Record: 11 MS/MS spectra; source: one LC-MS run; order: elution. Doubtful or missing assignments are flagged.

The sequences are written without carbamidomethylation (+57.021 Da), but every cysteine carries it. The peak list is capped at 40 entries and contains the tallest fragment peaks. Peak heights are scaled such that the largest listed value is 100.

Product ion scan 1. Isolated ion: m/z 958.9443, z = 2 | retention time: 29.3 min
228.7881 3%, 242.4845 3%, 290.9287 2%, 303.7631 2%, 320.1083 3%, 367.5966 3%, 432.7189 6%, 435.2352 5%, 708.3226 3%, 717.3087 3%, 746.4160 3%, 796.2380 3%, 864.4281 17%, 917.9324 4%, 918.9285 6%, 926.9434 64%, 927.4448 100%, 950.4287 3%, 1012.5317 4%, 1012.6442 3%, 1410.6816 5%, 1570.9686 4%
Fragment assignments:
m/z 435.2352: y3 +PYR
m/z 864.4281: y7
m/z 1410.6816: y12-NH3
m/z 926.9434: parent-CH4SO++
m/z 950.4287: parent-NH3++
m/z 927.4448: parent-CH4SO++ isotope
Interpretation: GEM(ox)GVYVVSDGSERPYR, 0.60

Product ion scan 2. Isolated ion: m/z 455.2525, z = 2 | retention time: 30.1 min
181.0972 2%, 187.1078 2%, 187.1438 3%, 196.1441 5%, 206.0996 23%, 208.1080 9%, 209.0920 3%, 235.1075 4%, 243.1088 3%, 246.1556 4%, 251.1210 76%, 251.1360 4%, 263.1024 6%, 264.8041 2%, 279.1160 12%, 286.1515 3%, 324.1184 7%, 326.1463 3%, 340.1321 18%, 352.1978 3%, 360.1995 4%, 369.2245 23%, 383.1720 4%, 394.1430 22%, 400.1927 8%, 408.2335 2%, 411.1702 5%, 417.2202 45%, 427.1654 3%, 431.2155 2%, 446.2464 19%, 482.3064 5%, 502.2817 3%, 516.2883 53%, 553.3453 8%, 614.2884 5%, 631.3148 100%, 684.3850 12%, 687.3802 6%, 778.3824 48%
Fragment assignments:
m/z 369.2245: y3 +PPR
m/z 482.3064: y4 +I
m/z 553.3453: y5 +A
m/z 684.3850: y6 +M
m/z 352.1978: y3-NH3
m/z 208.1080: b2-H2O
m/z 209.0920: b2-NH3
m/z 340.1321: b3-NH3
m/z 411.1702: b4-NH3
m/z 446.2464: parent-H2O++
Interpretation: QPMAIPPR, 0.99
Mods: none
Formula: C40H68N12O10S
Precursor mass error: +0.3 ppm
Matched intensity: 19%
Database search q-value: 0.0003
Stretches of unproven order: Q1-P2, P6-R8
Looks chimeric with: MFDVGGQR (2+, m/z 455.22): b2 279.1160, y3 360.1995, b3 394.1430, y4 417.2202, y5 516.2883, y6 631.3148, y7 778.3824

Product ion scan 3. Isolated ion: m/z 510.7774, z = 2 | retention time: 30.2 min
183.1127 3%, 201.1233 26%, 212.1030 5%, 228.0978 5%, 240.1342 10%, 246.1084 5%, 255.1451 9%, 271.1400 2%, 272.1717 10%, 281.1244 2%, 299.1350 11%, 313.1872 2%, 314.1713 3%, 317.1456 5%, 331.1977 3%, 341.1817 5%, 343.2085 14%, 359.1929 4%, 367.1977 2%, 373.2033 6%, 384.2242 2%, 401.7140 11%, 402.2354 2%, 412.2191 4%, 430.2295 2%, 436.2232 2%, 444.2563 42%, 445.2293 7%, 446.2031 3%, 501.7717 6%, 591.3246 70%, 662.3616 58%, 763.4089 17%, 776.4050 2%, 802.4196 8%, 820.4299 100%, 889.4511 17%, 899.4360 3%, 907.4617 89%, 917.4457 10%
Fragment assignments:
m/z 272.1717: y2 +PR
m/z 343.2085: y3 +A
m/z 444.2563: y4 +T
m/z 591.3246: y5 +F
m/z 662.3616: y6 +A
m/z 763.4089: y7 +T
m/z 820.4299: y8 +G
m/z 907.4617: y9 +S
m/z 201.1233: b2 +LS
m/z 359.1929: b4 +GT
m/z 430.2295: b5 +A
m/z 255.1451: y2-NH3
m/z 373.2033: y7-H2O++
m/z 802.4196: y8-H2O
m/z 401.7140: y8-H2O++
m/z 889.4511: y9-H2O
m/z 445.2293: y9-H2O++
m/z 183.1127: b2-H2O
m/z 240.1342: b3-H2O
m/z 341.1817: b4-H2O
m/z 412.2191: b5-H2O
m/z 331.1977: a4
m/z 402.2354: a5
m/z 501.7717: parent-H2O++
m/z 228.0978: internal SGT-H2O
m/z 246.1084: internal SGT
m/z 317.1456: internal SGTA
Interpretation: LSGTAFTAPR, 0.99
Mods: none
Formula: C45H73N13O14
Precursor mass error: +0.2 ppm
Matched intensity: 92%
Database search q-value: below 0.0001
Stretches of unproven order: P9-R10

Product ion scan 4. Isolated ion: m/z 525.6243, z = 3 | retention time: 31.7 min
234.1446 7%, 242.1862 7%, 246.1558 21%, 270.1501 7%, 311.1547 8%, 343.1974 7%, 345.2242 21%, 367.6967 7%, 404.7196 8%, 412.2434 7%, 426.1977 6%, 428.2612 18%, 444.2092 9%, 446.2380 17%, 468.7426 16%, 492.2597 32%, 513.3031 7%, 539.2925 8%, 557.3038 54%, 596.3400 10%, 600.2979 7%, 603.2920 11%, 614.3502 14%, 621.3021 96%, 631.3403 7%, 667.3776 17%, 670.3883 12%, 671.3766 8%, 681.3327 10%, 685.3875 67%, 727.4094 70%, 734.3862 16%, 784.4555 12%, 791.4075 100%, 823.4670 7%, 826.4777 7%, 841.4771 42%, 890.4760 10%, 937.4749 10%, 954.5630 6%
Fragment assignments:
m/z 246.1558: y2 +AR
m/z 345.2242: y3 +V
m/z 492.2597: y4 +M(ox)
m/z 621.3021: y5 +E
m/z 311.1547: y5++
m/z 734.3862: y6 +I
m/z 367.6967: y6++
m/z 791.4075: y7 +G
m/z 890.4760: y8 +V
m/z 242.1862: b2 +LK
m/z 513.3031: b5 +AEA
m/z 614.3502: b6 +T
m/z 685.3875: b7 +A
m/z 343.1974: b7++
m/z 784.4555: b8 +V
m/z 841.4771: b9 +G
m/z 954.5630: b10 +I
m/z 428.2612: y4-CH4SO
m/z 557.3038: y5-CH4SO
m/z 603.2920: y5-H2O
m/z 670.3883: y6-CH4SO
m/z 727.4094: y7-CH4SO
m/z 826.4777: y8-CH4SO
m/z 596.3400: b6-H2O
m/z 667.3776: b7-H2O
m/z 823.4670: b9-H2O
Interpretation: LKAEATAVGIEM(ox)VAR, 0.99
Mods: oxidation on M12
Formula: C67H119N19O22S
Precursor mass error: +0.8 ppm
Matched intensity: 84%
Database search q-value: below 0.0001
Stretches of unproven order: L1-K2, A3-A5, A14-R15

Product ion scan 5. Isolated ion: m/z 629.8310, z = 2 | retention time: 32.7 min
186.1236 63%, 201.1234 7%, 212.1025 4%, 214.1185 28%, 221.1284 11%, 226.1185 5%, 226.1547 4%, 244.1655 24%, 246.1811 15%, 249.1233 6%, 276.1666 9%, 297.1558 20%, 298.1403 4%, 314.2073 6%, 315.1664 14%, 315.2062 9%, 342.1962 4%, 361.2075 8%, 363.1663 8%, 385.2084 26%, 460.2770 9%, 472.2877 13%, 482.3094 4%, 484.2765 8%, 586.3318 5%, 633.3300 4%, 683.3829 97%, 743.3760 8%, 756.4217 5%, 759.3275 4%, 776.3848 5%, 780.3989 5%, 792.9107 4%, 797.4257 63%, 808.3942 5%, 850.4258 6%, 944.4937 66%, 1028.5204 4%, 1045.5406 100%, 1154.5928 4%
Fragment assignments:
m/z 276.1666: y2 +TR
m/z 472.2877: y4 +PV
m/z 586.3318: y5 +N
m/z 683.3829: y6 +P
m/z 342.1962: y6++
m/z 797.4257: y7 +N
m/z 944.4937: y8 +F
m/z 1045.5406: y9 +T
m/z 214.1185: b2 +NV
m/z 315.1664: b3 +T
m/z 780.3989: y7-NH3
m/z 1028.5204: y9-NH3
m/z 297.1558: b3-H2O
m/z 298.1403: b3-NH3
m/z 186.1236: a2
m/z 201.1234: internal VT
m/z 212.1025: internal NP
m/z 221.1284: internal TF-CO
m/z 249.1233: internal TF
m/z 363.1663: internal TFN
Interpretation: NVTFNPNPVTR, 0.99
Mods: none
Formula: C55H87N17O17
Precursor mass error: +0.7 ppm
Matched intensity: 76%
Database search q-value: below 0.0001
Stretches of unproven order: N1-V2, P8-V9, T10-R11

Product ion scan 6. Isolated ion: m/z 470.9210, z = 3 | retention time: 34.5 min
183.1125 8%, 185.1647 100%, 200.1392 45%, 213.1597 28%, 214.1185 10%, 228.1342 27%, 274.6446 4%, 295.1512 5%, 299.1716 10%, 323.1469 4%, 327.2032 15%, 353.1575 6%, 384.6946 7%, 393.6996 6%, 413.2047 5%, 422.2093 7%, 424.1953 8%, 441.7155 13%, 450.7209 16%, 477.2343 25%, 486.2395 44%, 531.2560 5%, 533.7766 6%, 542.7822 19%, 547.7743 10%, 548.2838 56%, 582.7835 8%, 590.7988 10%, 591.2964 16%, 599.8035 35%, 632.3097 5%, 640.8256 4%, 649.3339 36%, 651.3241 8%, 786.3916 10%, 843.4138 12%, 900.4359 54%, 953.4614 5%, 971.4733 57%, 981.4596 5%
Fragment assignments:
m/z 548.2838: y4
m/z 274.6446: y4++
m/z 649.3339: y5 +T
m/z 786.3916: y6 +H
m/z 393.6996: y6++
m/z 843.4138: y7 +G
m/z 422.2093: y7++
m/z 900.4359: y8 +G
m/z 450.7209: y8++
m/z 971.4733: y9 +A
m/z 486.2395: y9++
m/z 542.7822: y10++ +L
m/z 599.8035: y11++ +N
m/z 213.1597: b2 +LV
m/z 327.2032: b3 +N
m/z 531.2560: y4-NH3
m/z 632.3097: y5-NH3
m/z 384.6946: y6-H2O++
m/z 413.2047: y7-H2O++
m/z 441.7155: y8-H2O++
m/z 953.4614: y9-H2O
m/z 477.2343: y9-H2O++
m/z 533.7766: y10-H2O++
m/z 590.7988: y11-H2O++
m/z 591.2964: y11-NH3++
m/z 640.8256: y12-NH3++
m/z 185.1647: a2
m/z 200.1392: internal NL-CO
m/z 214.1185: internal VN
m/z 228.1342: internal NL
m/z 299.1716: internal NLA
m/z 323.1469: internal AGGH
m/z 353.1575: internal GGHT
Interpretation: LVNLAGGHTPFER, 0.99
Mods: none
Formula: C63H99N19O18
Precursor mass error: -0.3 ppm
Matched intensity: 93%
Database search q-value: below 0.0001
Stretches of unproven order: L1-V2, P10-R13

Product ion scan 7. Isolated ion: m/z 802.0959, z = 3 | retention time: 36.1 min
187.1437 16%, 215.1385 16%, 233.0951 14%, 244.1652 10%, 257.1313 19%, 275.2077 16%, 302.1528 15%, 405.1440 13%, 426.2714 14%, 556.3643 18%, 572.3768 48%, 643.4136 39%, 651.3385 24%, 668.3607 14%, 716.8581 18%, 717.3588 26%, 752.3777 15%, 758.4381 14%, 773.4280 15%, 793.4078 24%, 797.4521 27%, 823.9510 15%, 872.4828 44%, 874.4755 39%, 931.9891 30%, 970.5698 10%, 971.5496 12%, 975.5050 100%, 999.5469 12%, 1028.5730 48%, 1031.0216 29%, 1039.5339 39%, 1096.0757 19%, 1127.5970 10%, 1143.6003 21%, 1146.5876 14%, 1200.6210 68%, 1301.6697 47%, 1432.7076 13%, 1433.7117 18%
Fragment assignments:
m/z 244.1652: y2 +PK
m/z 797.4521: y7
m/z 999.5469: y9 +TT
m/z 1127.5970: y10 +Q
m/z 668.3607: b7
m/z 1146.5876: b12-H2O
Interpretation: APTSTPLPPSQSIQTTPQLSQPK, 0.60

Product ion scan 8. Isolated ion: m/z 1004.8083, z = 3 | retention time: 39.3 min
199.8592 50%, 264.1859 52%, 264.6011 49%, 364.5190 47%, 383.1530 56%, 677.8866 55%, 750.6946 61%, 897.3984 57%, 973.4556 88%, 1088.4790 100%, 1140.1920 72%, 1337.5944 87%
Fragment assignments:
m/z 973.4556: y9
m/z 1088.4790: y10 +D
m/z 1337.5944: y23++
Interpretation: LPKEEDERVLEWDGEVDEGPELEGSR, 0.60

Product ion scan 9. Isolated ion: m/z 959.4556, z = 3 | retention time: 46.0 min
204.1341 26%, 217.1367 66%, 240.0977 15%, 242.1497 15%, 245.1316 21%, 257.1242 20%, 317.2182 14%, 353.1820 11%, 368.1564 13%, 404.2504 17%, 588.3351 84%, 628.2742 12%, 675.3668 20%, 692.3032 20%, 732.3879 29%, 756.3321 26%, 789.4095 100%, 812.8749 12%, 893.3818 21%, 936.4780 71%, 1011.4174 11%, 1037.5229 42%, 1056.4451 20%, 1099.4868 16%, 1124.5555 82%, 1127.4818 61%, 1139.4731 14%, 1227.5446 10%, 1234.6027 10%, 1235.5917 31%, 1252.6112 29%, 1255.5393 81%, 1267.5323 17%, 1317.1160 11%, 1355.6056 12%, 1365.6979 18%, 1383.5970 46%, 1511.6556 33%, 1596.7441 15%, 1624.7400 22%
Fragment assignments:
m/z 204.1341: y2 +GK
m/z 317.2182: y3 +L
m/z 404.2504: y4 +S
m/z 588.3351: y6 +PS
m/z 675.3668: y7 +S
m/z 732.3879: y8 +G
m/z 789.4095: y9 +G
m/z 936.4780: y10 +F
m/z 1037.5229: y11 +T
m/z 1124.5555: y12 +S
m/z 1252.6112: y13 +Q
m/z 1365.6979: y14 +L
m/z 245.1316: b2 +ML
m/z 893.3818: b7
m/z 1056.4451: b8 +Y
m/z 1127.4818: b9 +A
m/z 1255.5393: b10 +Q
m/z 628.2742: b10++
m/z 1383.5970: b11 +Q
m/z 692.3032: b11++
m/z 1511.6556: b12 +Q
m/z 756.3321: b12++
m/z 1624.7400: b13 +L
m/z 812.8749: b13++
m/z 1234.6027: y13-H2O
m/z 1235.5917: y13-NH3
m/z 217.1367: a2
m/z 1099.4868: a9
m/z 1227.5446: a10
m/z 1355.6056: a11
m/z 1596.7441: a13
m/z 242.1497: internal QL
m/z 257.1242: internal QQ
Interpretation: MLDDFDRYAQQQLQSTFGGSPSSLGK, 0.99
Mods: none
Formula: C124H190N34O43S
Precursor mass error: +0.1 ppm
Matched intensity: 92%
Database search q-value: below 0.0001
Stretches of unproven order: M1-L2, D3-R7, P21-S22, G25-K26

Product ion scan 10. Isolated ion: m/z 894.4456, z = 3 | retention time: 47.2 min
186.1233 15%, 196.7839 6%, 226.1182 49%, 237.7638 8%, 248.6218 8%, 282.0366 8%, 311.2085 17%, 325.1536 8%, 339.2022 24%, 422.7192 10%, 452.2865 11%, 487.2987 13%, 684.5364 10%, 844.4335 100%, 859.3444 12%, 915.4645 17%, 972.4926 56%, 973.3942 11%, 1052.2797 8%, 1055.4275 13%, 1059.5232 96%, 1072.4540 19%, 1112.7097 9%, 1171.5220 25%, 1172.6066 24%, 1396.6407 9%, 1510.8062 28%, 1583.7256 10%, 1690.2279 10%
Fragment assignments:
m/z 487.2987: y4
m/z 844.4335: y7 +PME
m/z 422.7192: y7++
m/z 915.4645: y8 +A
m/z 972.4926: y9 +G
m/z 1059.5232: y10 +S
m/z 1172.6066: y11 +I
m/z 1510.8062: y15
m/z 859.3444: b8
m/z 973.3942: b9 +N
m/z 1072.4540: b10 +V
m/z 1171.5220: b11 +V
m/z 1396.6407: b14 +PAG
m/z 325.1536: b3-NH3
m/z 1055.4275: b10-NH3
m/z 186.1233: a2
m/z 226.1182: internal PAG
m/z 339.2022: internal PAGL
m/z 452.2865: internal PAGLI
Interpretation: NVQDGSEENVVPAGLISGAPMELQAR, 0.90
Mods: none
Formula: C112H185N33O41S
Precursor mass error: +0.9 ppm
Matched intensity: 85%
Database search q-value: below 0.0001
Stretches of unproven order: N1-E8, P12-G14, P20-E22, L23-R26

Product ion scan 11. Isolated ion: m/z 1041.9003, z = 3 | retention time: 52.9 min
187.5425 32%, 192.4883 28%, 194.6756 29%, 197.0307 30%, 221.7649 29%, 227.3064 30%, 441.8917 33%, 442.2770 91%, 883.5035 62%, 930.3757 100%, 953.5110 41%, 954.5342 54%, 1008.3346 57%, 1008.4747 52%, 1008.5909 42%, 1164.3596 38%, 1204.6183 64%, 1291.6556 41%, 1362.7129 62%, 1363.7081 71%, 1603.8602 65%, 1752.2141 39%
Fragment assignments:
m/z 442.2770: y4
m/z 883.5035: y9
m/z 954.5342: y10 +A
m/z 1204.6183: y12 +YS
m/z 1291.6556: y13 +S
m/z 1362.7129: y14 +A
m/z 1603.8602: y17 +GLA
m/z 953.5110: b9
m/z 1363.7081: y14 isotope
Interpretation: MASEKPPVIVVGAGLAGLAASYSALEAGAPAVR, 0.90
Mods: none
Formula: C139H231N37O42S
Precursor mass error: -0.2 ppm
Matched intensity: 51%
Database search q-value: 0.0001
Stretches of unproven order: M1-I9, V10-A16, G17-A19, Y22-S23, L25-A29, P30-R33

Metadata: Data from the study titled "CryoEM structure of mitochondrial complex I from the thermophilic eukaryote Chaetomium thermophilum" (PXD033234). The sample is from Thermochaetoides thermophila. Recorded for this sample: material: purified mitochondrial complex I. Proteins were proteolysed with trypsin. Acquired on Orbitrap Fusion Lumos with HCD.